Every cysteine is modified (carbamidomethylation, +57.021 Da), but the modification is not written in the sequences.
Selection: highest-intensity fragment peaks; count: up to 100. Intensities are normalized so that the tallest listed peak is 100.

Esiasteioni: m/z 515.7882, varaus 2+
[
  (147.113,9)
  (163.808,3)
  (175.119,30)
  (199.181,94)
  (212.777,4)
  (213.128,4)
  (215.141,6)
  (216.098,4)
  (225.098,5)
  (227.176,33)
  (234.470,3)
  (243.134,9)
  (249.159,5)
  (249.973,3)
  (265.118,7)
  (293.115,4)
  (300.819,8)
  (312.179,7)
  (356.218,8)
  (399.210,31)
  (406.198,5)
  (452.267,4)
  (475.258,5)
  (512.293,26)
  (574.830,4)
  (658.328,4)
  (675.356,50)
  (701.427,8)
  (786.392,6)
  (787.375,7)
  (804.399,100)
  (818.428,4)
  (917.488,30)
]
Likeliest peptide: ILEYISHR
Reliability: 0.99
Other contenders: none in contention
Modifications: none
Calculated monoisotopic mass: 1029.5607 Da
Error: +1.1 ppm
Bond coverage: 7 of 7
Protein: Endoribonuclease LACTB2 (Lactb2, Q561R9)
Taxon: Rattus norvegicus
Measured neutral mass: 1029.562 Da
Residues the ladder does not order: none
Ions assigned: 804.399 is y(6), 199.181 is a(2), 675.356 is y(5), 227.176 is b(2), 399.210 is y(3), 175.119 is y(1), 917.488 is y(7), 512.293 is y(4), 243.134 is int(LE), 356.218 is b(3), 787.375 is y(6)-NH3, 312.179 is y(2), 265.118 is int(EY-CO), 786.392 is y(6)-H2O, 215.141 is int(LE-CO), 225.098 is int(SH), 406.198 is int(LEY), 658.328 is y(5)-NH3, 293.115 is int(EY)

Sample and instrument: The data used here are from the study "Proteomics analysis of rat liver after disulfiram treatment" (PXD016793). Sample species: Rattus norvegicus. Sample conditions: strain: Sprague-Dawley; material: liver; treatment: none (standard diet alone); dose: 0 mg/kg body weight; medium: standard diet; time: 12 weeks. Proteolysis: trypsin. Tandem mass spectra were obtained on Q Exactive by means of HCD fragmentation.